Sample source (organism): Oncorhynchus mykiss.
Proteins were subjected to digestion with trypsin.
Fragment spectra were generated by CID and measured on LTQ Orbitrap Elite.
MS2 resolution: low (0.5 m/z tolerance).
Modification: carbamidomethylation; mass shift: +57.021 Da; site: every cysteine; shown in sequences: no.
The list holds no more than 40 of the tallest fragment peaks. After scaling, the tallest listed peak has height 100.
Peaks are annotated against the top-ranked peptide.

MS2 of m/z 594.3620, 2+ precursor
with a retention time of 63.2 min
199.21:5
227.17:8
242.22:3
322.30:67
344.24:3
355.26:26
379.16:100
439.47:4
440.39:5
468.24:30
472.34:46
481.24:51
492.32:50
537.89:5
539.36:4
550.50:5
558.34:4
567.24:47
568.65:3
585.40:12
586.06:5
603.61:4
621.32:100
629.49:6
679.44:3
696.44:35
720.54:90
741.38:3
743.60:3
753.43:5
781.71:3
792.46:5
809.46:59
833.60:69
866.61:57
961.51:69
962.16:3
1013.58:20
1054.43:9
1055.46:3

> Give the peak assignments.
- y2 +FR, 322.30
- y3 +G, 379.16
- y4 +L, 492.32
- y5 +E, 621.32
- y6 +V, 720.54
- y7 +L, 833.60
- y8 +Q, 961.51
- y8++, 481.24
- y9++ +L, 537.89
- b2 +IL, 227.17
- b3 +Q, 355.26
- b4 +L, 468.24
- b5 +V, 567.24
- b6 +E, 696.44
- b7 +L, 809.46
- b8 +G, 866.61
- b9 +F, 1013.58
- b5-NH3, 550.50
- b6-NH3, 679.44
- b7-NH3, 792.46
- a2, 199.21
- a4, 440.39
- a5, 539.36
- precursor-H2O++, 585.40

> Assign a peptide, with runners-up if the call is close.
1. ILQLVELGFR, 99%

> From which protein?
Vitellogenin 3, phosvitinless (vtg3, A0A8C7M1J7), residues 676 to 685 (shared; other genes: 2).

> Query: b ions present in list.
b2, b3, b4, b5, b6, b7, b8 and b9.

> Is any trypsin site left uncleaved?
It has none.

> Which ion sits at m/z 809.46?
mz=809.46; ion=b7; description=the first 7 residues (ILQLVEL), charge 1+